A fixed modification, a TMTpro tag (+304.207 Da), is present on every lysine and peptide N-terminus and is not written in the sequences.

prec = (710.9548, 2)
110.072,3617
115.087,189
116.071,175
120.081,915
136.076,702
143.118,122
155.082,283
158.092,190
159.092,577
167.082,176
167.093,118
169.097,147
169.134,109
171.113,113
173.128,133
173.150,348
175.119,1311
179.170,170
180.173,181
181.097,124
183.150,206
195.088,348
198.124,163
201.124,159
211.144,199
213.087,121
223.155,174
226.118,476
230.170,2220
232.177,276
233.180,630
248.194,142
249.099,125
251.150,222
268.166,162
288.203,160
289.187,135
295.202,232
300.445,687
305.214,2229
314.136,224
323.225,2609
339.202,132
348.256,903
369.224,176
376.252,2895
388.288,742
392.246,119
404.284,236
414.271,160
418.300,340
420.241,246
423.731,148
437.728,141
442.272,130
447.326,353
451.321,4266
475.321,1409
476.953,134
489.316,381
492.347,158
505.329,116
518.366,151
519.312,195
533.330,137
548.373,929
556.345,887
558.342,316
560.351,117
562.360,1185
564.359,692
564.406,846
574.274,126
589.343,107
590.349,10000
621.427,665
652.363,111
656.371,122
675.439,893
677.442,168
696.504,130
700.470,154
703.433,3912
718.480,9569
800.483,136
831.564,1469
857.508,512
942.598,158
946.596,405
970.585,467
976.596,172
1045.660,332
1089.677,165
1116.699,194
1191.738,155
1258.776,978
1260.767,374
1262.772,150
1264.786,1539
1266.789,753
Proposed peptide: AVDIPGLK
Certainty: 0.99
Modifications: only the fixed ones
Elemental formula: C53[13C]14H115N11[15N]4O17
Intensity explained: 58%
Bond coverage: 7 of 7
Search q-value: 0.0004
Organism: Homo sapiens
Order taken from the database: none
Interpreted peaks:
- y(1), 451.321
- y(2), 564.406
- y(3), 621.427
- y(4), 718.480
- y(5), 831.564
- y(6), 946.596
- y(7), 1045.660
- b(1), 376.252
- b(2), 475.321
- b(3), 590.349
- b(4), 703.433
- b(5), 800.483
- b(6), 857.508
- b(7), 970.585
- y(4)-18, 700.470
- a(1), 348.256
- a(2), 447.326
- a(4), 675.439
- a(7), 942.598
- internal GL-28, 143.118
- internal PG, 155.082
- internal GL, 171.113
- internal IP-28, 183.150
- internal IP, 211.144
- internal IPG, 268.166
- cleaved tag, 305.214

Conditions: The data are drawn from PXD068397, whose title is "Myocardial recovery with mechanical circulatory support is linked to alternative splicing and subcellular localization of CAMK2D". The biological material was derived from Homo sapiens. Protein cleavage by trypsin. What were the spectra measured on? Q Exactive HF-X. Fragment peaks have been charge-reduced to 1+ wherever their charge could be determined.